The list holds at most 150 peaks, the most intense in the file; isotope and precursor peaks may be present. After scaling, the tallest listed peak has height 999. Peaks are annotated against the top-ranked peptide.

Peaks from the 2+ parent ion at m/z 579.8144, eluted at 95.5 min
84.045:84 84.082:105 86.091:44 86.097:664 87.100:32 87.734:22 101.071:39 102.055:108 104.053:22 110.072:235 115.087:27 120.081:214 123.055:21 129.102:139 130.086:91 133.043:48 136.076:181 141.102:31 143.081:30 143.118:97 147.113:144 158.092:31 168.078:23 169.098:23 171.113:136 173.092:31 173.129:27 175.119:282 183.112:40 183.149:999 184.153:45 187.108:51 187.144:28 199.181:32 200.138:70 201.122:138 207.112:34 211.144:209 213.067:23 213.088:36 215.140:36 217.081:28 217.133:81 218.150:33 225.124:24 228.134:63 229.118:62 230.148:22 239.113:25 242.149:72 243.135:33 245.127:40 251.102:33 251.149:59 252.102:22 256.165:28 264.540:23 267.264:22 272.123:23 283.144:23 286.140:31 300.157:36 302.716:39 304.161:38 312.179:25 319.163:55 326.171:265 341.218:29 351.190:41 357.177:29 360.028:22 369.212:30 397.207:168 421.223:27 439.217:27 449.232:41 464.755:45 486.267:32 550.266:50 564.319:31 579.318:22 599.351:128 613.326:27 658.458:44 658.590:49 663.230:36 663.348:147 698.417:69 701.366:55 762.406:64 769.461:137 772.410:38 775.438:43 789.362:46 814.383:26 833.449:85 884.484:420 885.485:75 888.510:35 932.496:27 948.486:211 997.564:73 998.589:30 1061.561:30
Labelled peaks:
ion	m/z
y1 +R	175.119
y3 +M[Oxidation]V	421.223
y4 +E	550.266
y5 +I	663.348
y7 +AV	833.449
y8 +D	948.486
y9 +I	1061.561
b2 +PI	211.144
b3 +D	326.171
b4 +A	397.207
y1-NH3	158.092
y4-CH4SO	486.267
y5-CH4SO	599.351
y6-CH4SO	698.417
y7-CH4SO	769.461
y8-CH4SO	884.484
y9-CH4SO	997.564
a2	183.149
a4	369.212
internal DAV	286.140
internal IDA	300.157
imm E-H2O	84.045
imm L/I	86.097
imm E	102.055
imm M	104.053
imm L/I isotope	87.100
a2 isotope	184.153
y8-CH4SO isotope	885.485
Putative IDs:
1) PIDAVIEM[Oxidation]VR | high
Molecular formula: C50H87N13O16S; Explained intensity: 54%; Bonds covered: 8 of 9; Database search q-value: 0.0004; Protein's organism: Caenorhabditis elegans; Measured neutral mass: 1157.614 Da; Order not fixed by the main ion series: M8-V9

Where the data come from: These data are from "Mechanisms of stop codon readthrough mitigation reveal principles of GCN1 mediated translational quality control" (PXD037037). Species listed for the study: Caenorhabditis elegans and Homo sapiens. Peptides were produced with trypsin as the protease. Precursors were fragmented using HCD; instrument: Q Exactive HF.